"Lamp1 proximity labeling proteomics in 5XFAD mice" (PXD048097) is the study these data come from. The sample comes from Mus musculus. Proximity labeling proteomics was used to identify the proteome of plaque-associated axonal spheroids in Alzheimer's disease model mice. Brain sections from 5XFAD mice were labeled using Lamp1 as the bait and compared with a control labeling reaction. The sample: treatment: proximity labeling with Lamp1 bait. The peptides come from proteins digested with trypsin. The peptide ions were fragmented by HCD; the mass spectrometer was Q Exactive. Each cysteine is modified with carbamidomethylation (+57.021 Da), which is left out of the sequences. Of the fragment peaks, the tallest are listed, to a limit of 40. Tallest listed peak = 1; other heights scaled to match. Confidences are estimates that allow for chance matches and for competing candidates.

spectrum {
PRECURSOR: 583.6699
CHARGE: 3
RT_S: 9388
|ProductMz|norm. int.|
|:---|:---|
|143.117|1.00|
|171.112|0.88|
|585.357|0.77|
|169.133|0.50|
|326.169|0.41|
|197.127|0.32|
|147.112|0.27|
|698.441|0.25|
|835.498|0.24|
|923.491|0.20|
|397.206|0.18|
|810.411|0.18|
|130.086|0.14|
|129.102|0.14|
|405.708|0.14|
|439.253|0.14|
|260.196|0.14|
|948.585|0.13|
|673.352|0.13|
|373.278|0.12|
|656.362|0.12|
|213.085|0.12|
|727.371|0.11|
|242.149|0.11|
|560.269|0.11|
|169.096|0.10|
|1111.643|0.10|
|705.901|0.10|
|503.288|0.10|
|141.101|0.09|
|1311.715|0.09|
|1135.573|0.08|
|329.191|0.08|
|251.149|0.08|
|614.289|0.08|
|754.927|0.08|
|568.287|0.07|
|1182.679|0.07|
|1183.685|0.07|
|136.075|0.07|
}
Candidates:
* GLAPVQ[+0.9840]AYLHIPDIIK [secure]
PTMs: deamidation on Q6
Error: +0.4 ppm
Explained intensity: 87%
Bond coverage: 13 of 15
Explained peaks: 129.102 = y(1)-H2O, 130.086 = y(1)-NH3, 136.075 = immonium Y, 141.101 = internal-AP-CO, 143.117 = a(2), 147.112 = y(1), 169.096 = internal-AP, 169.133 = internal-PV-CO, 171.112 = b(2), 197.127 = internal-PV, 213.085 = internal-PD, 242.149 = b(3), 251.149 = internal-LH, 260.196 = y(2), 326.169 = internal-PVQ[+0.9840], 373.278 = y(3), 397.206 = internal-APVQ[+0.9840], 439.253 = internal-IPDI, 503.288 = y(13)^3+, 560.269 = internal-PVQ[+0.9840]AY, 585.357 = y(5), 656.362 = y(11)^2+, 673.352 = internal-PVQ[+0.9840]AYL, 698.441 = y(6), 705.901 = y(12)^2+, 835.498 = y(7), 948.585 = y(8), 1111.643 = y(9), 1182.679 = y(10), 1183.685 = y(10) isotope, 1311.715 = y(11)